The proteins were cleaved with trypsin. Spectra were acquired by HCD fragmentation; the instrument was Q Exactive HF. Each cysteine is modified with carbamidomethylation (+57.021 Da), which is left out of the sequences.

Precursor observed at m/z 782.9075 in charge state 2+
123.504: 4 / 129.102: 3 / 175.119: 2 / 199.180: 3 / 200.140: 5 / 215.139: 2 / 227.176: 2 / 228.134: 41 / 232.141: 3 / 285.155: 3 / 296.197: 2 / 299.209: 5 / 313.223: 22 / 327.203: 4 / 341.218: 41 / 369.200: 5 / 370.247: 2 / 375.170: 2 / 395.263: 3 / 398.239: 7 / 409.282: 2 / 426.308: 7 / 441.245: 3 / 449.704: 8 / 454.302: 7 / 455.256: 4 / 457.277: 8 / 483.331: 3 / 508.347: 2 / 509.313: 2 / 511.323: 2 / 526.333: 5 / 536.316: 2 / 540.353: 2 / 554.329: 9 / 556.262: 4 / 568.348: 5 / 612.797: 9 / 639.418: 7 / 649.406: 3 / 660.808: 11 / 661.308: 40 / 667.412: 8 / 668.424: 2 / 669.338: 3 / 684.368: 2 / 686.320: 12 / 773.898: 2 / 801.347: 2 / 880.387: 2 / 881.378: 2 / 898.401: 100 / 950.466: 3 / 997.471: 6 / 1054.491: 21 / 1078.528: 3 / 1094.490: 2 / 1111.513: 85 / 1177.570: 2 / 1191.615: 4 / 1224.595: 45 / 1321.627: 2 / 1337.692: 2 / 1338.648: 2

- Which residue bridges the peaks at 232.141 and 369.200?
  The step is 137.059; histidine (H) has residue mass 137.059 and matches it.

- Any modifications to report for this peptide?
  No, none.

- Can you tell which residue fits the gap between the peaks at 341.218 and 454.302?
  A residue mass of 113.084, that of leucine or isoleucine (L/I), matches the observed gap of 113.084.

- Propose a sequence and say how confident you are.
  GGLIIGGVPDSTEHGR
How sure: high, 99%

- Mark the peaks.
  175.119 is y1 | 199.180 is int. LI-CO | 200.140 is a3 | 227.176 is int. LI | 228.134 is b3 | 232.141 is y2 | 313.223 is a4 | 327.203 is int. IGGV | 341.218 is b4 | 369.200 is y3 | 426.308 is a5 | 449.704 is y8²⁺ | 454.302 is b5 | 483.331 is a6 | 511.323 is b6 | 540.353 is a7 | 556.262 is y11²⁺ | 568.348 is b7 | 612.797 is y12²⁺ | 639.418 is a8 | 649.406 is b8-H2O | 667.412 is b8 | 669.338 is y13²⁺ | 686.320 is y6 | 773.898 is prec-H2O²⁺ | 801.347 is y7 | 880.387 is y8-H2O | 881.378 is y8-NH3 | 898.401 is y8 | 997.471 is y9 | 1054.491 is y10 | 1094.490 is y11-NH3 | 1111.513 is y11 | 1224.595 is y12 | 1337.692 is y13
Probable co-eluting peptide: NLM[Oxidation]LQTTEETIEK, charge 2, m/z 783.39; its peaks: 375.170 is b3 | 950.466 is y8 | 1078.528 is y9 | 1191.615 is y10 | 1338.648 is y11